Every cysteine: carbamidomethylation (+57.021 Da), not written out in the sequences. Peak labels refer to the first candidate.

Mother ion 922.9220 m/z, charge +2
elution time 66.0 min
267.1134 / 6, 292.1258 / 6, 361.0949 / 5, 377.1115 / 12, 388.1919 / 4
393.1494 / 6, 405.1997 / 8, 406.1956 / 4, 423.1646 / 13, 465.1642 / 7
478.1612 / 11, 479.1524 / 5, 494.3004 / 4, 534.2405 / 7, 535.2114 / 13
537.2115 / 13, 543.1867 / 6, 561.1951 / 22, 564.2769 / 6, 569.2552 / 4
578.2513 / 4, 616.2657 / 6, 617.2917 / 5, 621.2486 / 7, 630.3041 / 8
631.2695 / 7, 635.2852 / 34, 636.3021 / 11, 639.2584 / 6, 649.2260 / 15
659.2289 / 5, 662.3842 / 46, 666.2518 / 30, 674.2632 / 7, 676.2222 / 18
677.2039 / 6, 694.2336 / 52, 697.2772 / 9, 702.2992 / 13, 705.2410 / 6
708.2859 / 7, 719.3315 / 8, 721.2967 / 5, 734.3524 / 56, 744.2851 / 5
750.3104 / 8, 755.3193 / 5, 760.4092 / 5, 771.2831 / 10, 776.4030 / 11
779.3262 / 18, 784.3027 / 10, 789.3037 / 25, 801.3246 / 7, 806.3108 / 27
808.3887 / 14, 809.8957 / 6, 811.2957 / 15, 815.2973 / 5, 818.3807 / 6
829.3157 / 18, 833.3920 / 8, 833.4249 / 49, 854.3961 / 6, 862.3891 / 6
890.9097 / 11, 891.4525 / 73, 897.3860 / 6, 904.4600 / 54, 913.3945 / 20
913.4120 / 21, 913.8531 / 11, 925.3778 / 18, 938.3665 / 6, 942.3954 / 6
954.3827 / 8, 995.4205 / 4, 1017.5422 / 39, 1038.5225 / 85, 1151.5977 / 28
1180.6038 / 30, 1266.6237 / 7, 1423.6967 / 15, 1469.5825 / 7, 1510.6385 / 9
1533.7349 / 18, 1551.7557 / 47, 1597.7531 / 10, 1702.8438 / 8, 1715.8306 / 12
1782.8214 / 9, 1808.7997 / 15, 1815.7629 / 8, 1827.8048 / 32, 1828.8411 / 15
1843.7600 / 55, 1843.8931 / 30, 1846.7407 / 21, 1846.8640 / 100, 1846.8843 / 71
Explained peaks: y(10)+ (1038.52) | y(9)+ (891.45) | b(6)+ (694.23) | y(15)-CH4SO+ (1551.76) | y(6)+ (662.38) | y(11)+ (1151.60) | b(7)-H2O+ (789.30) | b(5)-H2O+ (561.20) | b(6)-H2O+ (676.22) | y(15)++ (808.39) | b(3)+ (377.11) | b(4)+ (478.16) | y(15)-H2O+ (1597.75) | b(8)+ (954.38) | y(12)+ (1266.62) | int. DM[Oxidation]TT (465.16) | b(6)-NH3+ (677.20) | y(4)+ (494.30)
Peptide call: NDM[Oxidation]TTDIFGGDPAYIAK
Assignment confidence: high, 99%
Other possibilities: nothing close
Mods: oxidation on M3
Molecular formula: C80H121N19O29S
Calculated mass: 1843.8298 Da
Intensity explained: 28%
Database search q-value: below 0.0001
Stretches of unproven order: N1-D2, G9-D11, P12-A13, Y14-K17

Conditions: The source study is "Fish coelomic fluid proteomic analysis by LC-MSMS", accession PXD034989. Digestion protease: trypsin. The mass spectrometer used for acquisition was timsTOF Pro.